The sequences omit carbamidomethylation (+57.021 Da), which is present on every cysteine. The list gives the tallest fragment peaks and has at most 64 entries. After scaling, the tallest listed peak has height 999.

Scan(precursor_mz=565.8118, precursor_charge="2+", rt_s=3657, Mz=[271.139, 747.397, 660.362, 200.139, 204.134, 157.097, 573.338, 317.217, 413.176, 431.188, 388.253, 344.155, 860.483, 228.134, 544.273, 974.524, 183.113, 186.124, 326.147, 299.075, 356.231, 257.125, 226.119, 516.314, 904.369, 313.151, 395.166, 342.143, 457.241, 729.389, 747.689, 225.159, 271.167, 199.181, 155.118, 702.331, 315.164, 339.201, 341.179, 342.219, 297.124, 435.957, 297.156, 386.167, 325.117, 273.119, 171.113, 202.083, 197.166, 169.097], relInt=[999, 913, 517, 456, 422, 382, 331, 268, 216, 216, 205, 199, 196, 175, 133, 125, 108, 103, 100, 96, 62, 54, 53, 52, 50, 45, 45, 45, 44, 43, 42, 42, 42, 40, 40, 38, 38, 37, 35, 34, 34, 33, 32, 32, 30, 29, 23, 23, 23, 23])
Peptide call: unknown

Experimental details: Peptides were produced with trypsin as the protease. Note that the instrument was Q Exactive.